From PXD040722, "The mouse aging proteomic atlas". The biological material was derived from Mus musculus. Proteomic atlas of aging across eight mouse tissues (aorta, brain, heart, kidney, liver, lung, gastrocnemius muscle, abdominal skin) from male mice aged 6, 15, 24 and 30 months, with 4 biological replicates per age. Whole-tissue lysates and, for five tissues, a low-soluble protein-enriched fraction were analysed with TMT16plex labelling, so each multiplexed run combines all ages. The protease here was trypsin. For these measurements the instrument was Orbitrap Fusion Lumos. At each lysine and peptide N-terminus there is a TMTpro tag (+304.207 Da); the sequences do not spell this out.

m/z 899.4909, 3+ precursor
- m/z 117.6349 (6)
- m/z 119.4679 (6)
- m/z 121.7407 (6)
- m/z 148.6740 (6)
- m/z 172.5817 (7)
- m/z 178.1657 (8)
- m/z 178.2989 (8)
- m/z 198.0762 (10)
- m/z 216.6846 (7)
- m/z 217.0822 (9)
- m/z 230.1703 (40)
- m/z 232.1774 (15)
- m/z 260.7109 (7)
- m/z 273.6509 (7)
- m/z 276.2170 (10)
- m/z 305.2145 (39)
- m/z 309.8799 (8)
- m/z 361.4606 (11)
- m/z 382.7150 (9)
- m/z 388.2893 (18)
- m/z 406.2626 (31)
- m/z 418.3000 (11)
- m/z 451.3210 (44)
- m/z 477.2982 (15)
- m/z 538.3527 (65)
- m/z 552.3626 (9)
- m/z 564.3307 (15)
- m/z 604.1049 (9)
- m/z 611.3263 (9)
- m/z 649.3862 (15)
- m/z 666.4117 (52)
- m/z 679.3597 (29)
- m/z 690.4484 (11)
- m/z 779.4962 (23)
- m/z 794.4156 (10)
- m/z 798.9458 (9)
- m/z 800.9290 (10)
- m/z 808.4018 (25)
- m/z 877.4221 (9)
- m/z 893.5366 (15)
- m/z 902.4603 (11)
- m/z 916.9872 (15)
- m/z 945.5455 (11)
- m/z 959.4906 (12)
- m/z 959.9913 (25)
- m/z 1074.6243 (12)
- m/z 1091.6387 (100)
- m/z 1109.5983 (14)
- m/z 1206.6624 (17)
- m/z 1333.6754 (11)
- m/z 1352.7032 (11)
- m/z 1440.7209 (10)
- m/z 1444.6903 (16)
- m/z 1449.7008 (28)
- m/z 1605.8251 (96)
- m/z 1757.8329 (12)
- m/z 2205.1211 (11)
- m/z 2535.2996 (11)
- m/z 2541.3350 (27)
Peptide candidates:
1. TASDESYKDPTNIQSK (99%)
Mods: only the fixed ones
Elemental formula: C98[13C]21H193N23[15N]6O40
Error: +0.8 ppm
Intensity explained: 60%
Measured neutral mass: 2695.451 Da
Specificity: one end was not made by the enzyme
Fragment matches: 451.3210 y1, 538.3527 y2, 666.4117 y3, 779.4962 y4, 893.5366 y5, 1091.6387 y7, 1206.6624 y8, 406.2626 b1, 477.2982 b2, 564.3307 b3, 679.3597 b4, 808.4018 b5, 1605.8251 b9, 902.4603 b11^2, 959.4906 b12^2, 649.3862 y3-NH3, 877.4221 b6-H2O, 794.4156 b9-H2O^2, 217.0822 internal-ES, 305.2145 cleaved tag, 959.9913 b12^2 13C